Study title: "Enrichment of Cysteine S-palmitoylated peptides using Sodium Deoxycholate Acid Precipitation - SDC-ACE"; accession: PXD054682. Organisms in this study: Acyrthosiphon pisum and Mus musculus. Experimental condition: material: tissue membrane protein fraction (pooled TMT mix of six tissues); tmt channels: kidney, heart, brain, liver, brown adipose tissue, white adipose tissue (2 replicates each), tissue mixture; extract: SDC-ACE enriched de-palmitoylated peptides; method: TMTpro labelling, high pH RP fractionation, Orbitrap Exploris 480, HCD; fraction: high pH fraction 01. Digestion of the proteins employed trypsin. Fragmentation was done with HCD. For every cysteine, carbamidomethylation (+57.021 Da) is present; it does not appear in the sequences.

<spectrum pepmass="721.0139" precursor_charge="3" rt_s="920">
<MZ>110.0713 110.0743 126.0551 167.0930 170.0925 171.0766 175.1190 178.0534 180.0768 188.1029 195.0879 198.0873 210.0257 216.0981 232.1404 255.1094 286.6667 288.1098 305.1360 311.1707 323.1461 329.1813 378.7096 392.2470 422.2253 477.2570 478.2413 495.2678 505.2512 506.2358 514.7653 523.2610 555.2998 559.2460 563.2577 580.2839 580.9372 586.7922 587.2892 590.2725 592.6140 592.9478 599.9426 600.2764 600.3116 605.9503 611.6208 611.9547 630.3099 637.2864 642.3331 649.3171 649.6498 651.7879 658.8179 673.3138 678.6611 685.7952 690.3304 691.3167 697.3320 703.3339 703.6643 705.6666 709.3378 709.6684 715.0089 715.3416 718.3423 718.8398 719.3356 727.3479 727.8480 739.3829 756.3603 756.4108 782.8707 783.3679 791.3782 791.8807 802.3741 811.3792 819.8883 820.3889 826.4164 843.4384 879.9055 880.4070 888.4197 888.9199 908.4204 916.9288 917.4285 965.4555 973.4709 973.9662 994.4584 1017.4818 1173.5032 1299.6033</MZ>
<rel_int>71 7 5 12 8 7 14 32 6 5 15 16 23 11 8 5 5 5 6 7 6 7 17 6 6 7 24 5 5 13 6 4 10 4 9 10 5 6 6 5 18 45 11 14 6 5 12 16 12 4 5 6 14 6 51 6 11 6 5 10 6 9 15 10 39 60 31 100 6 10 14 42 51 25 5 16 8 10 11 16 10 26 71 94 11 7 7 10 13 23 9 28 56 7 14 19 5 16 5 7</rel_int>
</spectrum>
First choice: QSLGHGQHGSGSGQSPSPSRGR (very high)
Mods: none
Molecular formula: C85H137N35O32
Theoretical neutral mass: 2160.0169 Da
Precursor error: +1.4 ppm
Explained intensity: 71%
Cleavages seen: 15 of 21
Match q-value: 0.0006
Species: Homo sapiens
Neutral mass: 2160.020 Da
Annotated peaks: precursor-17^3+ 715.3416 | y17^2+ 13C 820.3889 | y17^2+ 819.8883 | imm H 110.0713 | y19^2+ 13C 917.4285 | y15^2+ 13C 727.8480 | y14^2+ 658.8179 | y15^2+ 727.3479 | precursor-18^3+ 715.0089 | y19^2+ 916.9288 | y17-17^2+ 811.3792 | y7-17 739.3829 | y18^2+ 13C 888.9199 | y20^2+ 13C 973.9662 | y7^2+ 378.7096 | b2-18 198.0873 | y19^3+ 13C 611.9547 | y7 756.4108 | y16^2+ 13C 791.8807 | int. GH 195.0879 | y20^3+ 13C 649.6498 | y1 175.1190 | y15-17^2+ 13C 719.3356 | y20^2+ 973.4709 | y18^2+ 888.4197 | b5-17 506.2358 | y13^2+ 630.3099 | y19^3+ 611.6208 | int. GH-28 167.0930 | b2 216.0981 | y8-17 826.4164 | y16^2+ 791.3782 | y5-17 555.2998 | y15-17^2+ 718.8398 | y16-17^2+ 13C 783.3679 | y18-17^2+ 13C 880.4070 | b6 580.2839 | b7-17 691.3167 | y19-17^2+ 908.4204 | b6-17 563.2577 | y16-17^2+ 782.8707 | y2 232.1404 | y8 843.4384 | b20^2+ 965.4555 | y18-17^2+ 879.9055 | b3-18 311.1707 | y14-17 1299.6033 | b3 329.1813 | y20^3+ 649.3171 | y12^2+ 13C 587.2892 | int. HGQ 323.1461 | y8^2+ 422.2253 | y15-18^2+ 718.3423 | y12^2+ 586.7922 | y10^2+ 514.7653 | y5^2+ 286.6667 | b7-18 690.3304 | a5 495.2678 | b5-18 505.2512 | y6-17 642.3331 | b13-17 1173.5032 | a2 188.1029 | b5 523.2610